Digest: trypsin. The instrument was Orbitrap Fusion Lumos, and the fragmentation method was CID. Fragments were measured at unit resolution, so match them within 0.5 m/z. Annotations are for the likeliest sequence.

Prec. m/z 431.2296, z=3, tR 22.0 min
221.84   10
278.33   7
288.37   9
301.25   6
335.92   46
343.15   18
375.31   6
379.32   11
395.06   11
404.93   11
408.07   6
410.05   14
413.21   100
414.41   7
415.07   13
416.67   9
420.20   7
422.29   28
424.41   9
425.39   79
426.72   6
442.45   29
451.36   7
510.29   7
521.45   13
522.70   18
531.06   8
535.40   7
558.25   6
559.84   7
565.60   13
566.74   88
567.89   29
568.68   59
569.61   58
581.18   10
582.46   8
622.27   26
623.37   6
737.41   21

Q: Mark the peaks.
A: y3 +LSR 375.31; y4 +C[+57.0215] 535.40; y5 +S 622.27; y6 +D 737.41; b1 +[+304.2071]-H 442.45; b1^2 221.84; b2^2 +L 278.33; b3^2 +D 335.92; b4^2 +S 379.32; p-H2O^3 425.39; y5 13C 623.37

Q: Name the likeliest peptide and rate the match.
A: [+304.2071]-HLDSC[+57.0215]LSR (0.95)

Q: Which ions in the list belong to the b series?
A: b1, b2, b3 and b4.

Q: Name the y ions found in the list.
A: y3, y4, y5 and y6.

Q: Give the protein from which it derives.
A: E3 ubiquitin-protein ligase RAD18 (RAD18, Q9NS91), residues 219 to 226.